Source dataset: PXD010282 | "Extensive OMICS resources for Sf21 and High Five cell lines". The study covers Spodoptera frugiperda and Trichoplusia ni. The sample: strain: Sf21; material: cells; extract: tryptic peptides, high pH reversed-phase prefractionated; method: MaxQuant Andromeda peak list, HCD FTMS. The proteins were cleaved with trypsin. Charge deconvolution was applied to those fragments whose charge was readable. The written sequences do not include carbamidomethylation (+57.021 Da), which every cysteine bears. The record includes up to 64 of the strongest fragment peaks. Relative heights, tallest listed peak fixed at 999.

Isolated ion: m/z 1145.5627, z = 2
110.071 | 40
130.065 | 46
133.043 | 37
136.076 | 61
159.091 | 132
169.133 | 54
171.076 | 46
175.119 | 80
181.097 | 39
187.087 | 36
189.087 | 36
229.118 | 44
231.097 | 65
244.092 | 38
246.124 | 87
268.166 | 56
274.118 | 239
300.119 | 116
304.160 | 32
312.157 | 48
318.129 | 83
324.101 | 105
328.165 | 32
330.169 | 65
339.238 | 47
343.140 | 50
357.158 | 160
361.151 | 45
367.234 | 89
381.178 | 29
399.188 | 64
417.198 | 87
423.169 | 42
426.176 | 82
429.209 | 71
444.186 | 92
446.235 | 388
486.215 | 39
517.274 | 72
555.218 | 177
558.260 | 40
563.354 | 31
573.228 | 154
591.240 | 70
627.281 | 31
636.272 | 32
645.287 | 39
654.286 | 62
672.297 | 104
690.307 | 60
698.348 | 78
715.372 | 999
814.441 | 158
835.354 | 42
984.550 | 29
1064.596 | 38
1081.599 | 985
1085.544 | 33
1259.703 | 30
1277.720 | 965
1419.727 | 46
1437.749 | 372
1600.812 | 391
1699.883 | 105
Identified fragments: imm. C(cam) at 133.043, imm. Y at 136.076, imm. W at 159.091, internal ST-H2O at 171.076, y1 at 175.119, internal ST at 189.087, internal EV at 229.118, internal TE at 231.097, a2 at 246.124, internal PGL at 268.166, b2 at 274.118, internal STE-H2O at 300.119, internal STE at 318.129, internal YC at 324.101, b3-H2O at 343.140, internal CPV at 357.158, b3 at 361.151, internal VPGL at 367.234, internal STEV at 417.198, internal VYC at 423.169, y4-NH3 at 429.209, b4-H2O at 444.186, y4 at 446.235, y5 at 517.274, internal PVPGLV at 563.354, b5-H2O at 573.228, b5 at 591.240, b6-H2O at 672.297, b6 at 690.307, y7-NH3 at 698.348, y7 at 715.372, y8 at 814.441, b7-H2O at 835.354, y10 at 984.550, y11 at 1081.599, y13-H2O at 1259.703, y13 at 1277.720, y14 at 1437.749, y15 at 1600.812, y16 at 1699.883
Candidate sequences:
- SWSTEVYCPVPGLVPTAPSSR (secure)
Calculated mass: 2289.1100 Da; Mass error: +0.4 ppm; Bonds covered: 13 of 20; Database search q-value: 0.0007; Precursor neutral mass: 2289.111 Da; Residues the ladder does not order: S1-W2, T4-E5, P9-V10, G12-L13, P15-T16, P18-S20